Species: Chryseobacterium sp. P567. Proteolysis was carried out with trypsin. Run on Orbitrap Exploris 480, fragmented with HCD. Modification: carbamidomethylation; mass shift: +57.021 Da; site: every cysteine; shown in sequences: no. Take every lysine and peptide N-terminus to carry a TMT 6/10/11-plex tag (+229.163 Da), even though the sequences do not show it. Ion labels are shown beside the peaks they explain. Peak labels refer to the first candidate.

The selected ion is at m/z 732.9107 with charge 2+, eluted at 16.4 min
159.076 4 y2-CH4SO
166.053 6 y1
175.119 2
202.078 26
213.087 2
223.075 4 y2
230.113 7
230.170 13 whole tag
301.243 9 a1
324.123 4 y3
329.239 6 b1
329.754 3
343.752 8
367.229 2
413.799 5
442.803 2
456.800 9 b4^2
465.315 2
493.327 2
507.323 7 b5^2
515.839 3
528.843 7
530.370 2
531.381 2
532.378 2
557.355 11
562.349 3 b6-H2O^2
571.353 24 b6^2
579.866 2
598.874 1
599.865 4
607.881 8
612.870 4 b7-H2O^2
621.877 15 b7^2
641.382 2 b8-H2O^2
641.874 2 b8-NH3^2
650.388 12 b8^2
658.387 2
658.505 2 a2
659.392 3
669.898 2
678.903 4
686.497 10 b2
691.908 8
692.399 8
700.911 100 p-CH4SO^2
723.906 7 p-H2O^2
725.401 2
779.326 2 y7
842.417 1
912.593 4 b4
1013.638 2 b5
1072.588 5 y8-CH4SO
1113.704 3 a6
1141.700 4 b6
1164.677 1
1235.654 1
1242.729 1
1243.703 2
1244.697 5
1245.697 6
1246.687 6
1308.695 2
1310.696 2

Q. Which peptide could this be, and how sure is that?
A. VKPETQTGM[+15.9949]
ID confidence: very high
Lower-ranked matches: -

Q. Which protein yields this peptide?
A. J domain-containing protein (EU348_04165, A0A411DJ72, Chryseobacterium indologenes), residues 249 to 257.

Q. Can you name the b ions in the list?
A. b1, b2, b4, b5, b6, b7 and b8.